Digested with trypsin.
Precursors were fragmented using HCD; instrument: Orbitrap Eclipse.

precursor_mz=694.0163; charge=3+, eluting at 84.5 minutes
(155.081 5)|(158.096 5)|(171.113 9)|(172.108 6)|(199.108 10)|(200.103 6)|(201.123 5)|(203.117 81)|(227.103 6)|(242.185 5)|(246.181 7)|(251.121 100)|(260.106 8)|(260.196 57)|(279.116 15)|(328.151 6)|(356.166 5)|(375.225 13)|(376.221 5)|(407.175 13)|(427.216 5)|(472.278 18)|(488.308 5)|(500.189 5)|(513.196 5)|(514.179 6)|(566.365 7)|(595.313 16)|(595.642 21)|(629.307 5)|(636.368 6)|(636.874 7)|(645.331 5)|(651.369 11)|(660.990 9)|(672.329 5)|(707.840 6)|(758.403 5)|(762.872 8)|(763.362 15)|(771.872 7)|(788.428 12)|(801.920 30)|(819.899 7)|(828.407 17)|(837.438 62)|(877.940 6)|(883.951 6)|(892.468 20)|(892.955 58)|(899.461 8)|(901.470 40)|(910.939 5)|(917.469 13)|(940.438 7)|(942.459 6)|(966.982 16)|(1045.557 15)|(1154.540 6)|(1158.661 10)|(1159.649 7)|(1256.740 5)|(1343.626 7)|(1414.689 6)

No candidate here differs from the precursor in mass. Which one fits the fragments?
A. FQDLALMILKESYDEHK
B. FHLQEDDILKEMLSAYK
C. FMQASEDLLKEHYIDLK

C.

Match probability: 99%
Assigned peaks: 172.108 [internal QA-CO], 200.103 [internal QA], 242.185 [y2-H2O], 251.121 [a2], 260.106 [internal MQ], 260.196 [y2], 279.116 [b2], 375.225 [y3], 407.175 [b3], 488.308 [y4], 636.368 [y10²⁺], 636.874 [y10²⁺ isotope], 651.369 [y5], 758.403 [y12²⁺], 788.428 [y6], 801.920 [y13²⁺], 837.438 [y14²⁺], 892.468 [y15-H2O²⁺], 892.955 [y15-NH3²⁺], 899.461 [y7-H2O], 901.470 [y15²⁺], 917.469 [y7], 966.982 [y16²⁺], 1045.557 [y8], 1158.661 [y9]